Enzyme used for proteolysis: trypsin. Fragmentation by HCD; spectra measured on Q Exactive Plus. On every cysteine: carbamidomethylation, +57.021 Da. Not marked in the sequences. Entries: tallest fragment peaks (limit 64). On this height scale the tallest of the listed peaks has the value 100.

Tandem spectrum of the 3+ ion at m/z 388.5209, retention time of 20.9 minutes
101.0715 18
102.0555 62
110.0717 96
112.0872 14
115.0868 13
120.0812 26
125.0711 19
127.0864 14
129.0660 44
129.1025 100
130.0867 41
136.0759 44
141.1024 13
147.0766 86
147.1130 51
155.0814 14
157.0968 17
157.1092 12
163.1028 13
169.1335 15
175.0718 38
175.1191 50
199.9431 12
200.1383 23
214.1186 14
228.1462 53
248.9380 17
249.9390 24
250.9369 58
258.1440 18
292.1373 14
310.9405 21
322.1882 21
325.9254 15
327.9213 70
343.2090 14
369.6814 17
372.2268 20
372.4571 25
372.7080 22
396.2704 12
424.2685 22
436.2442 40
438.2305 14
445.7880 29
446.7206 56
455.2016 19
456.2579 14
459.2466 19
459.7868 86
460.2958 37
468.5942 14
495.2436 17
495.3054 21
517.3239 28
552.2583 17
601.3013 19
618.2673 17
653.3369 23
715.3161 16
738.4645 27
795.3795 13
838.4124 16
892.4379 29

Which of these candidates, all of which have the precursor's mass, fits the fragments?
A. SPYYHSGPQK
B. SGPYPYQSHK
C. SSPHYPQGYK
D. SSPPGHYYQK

(D)
Tally of matched b and y ions: 3 for A, 1 for B, 5 for C and 9 for D.

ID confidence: high, 99%
What each peak is:
mz,ion
101.0715,imm(Q)
110.0717,imm(H)
129.1025,y1-H2O
130.0867,y1-NH3
136.0759,imm(Y)
147.0766,a2
147.1130,y1
175.0718,b2
258.1440,y2-NH3
369.6814,y5²⁺
438.2305,y3
446.7206,y7²⁺
455.2016,int. PGHY
495.2436,y8²⁺
552.2583,int. PPGHY
601.3013,y4
618.2673,int. PGHYY
715.3161,int. PPGHYY
795.3795,y6
892.4379,y7